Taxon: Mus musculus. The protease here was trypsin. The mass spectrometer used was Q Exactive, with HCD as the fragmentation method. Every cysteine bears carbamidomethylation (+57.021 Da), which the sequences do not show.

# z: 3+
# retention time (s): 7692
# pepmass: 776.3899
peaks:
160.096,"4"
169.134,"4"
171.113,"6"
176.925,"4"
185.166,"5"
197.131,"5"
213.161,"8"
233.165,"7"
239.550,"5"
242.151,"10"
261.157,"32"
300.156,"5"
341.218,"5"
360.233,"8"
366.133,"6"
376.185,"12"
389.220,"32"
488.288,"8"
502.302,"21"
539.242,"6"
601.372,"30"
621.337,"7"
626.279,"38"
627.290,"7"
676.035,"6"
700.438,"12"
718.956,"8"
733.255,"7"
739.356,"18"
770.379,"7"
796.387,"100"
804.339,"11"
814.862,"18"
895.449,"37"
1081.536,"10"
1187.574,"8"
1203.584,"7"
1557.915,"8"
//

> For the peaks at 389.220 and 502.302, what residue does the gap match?
Measured gap 113.082 versus residue mass 113.084: a match to leucine or isoleucine (L/I).

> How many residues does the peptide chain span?
Residue count: 20.

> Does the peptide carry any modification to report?
Negative.

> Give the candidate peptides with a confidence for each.
FLQLVVPSDSCWVGLSYDNK
Assignment confidence: 99%

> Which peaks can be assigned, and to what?
m/z 171.113: internal GL
m/z 185.166: internal LV-CO
m/z 213.161: internal LV
m/z 233.165: a(2)
m/z 242.151: internal LQ
m/z 261.157: b(2)
m/z 341.218: internal QLV
m/z 366.133: internal SYD
m/z 376.185: y(3)
m/z 389.220: b(3)
m/z 502.302: b(4)
m/z 539.242: y(4)
m/z 601.372: b(5)
m/z 626.279: y(5)
m/z 700.438: b(6)
m/z 739.356: y(6)
m/z 770.379: precursor-H2O^3+
m/z 796.387: y(7)
m/z 895.449: y(8)
m/z 1081.536: y(9)

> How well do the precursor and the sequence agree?
Theoretical m/z = 776.3841, thus error = +7.5 ppm.